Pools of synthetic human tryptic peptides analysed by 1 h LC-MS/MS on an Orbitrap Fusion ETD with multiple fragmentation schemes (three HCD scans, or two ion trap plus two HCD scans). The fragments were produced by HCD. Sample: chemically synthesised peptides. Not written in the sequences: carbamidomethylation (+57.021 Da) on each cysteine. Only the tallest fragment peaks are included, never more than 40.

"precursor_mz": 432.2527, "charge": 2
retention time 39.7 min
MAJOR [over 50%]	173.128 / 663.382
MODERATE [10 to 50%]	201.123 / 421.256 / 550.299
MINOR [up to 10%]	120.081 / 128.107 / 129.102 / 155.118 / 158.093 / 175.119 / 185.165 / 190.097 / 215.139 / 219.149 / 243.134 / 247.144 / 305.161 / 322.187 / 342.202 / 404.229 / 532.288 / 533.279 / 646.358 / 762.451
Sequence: TVLEVFR
Match probability: 0.99
Mods: none | Chemical formula: C40H66N10O11 | Error: -0.5 ppm | Explained intensity: 96% | Backbone bonds with an ion: 6 of 6 | Precursor neutral mass: 862.491 Da | Stretches of unproven order: none
Ions assigned: immonium F 120.081, y1-NH3+ 158.093, a2+ 173.128, y1+ 175.119, b2+ 201.123, internal-LE-CO 215.139, internal-VF-CO 219.149, internal-LE 243.134, internal-VF 247.144, y2-NH3+ 305.161, y2+ 322.187, internal-VLE 342.202, y3-NH3+ 404.229, y3+ 421.256, y4-H2O+ 532.288, y4+ 550.299, y5-NH3+ 646.358, y5+ 663.382, y6+ 762.451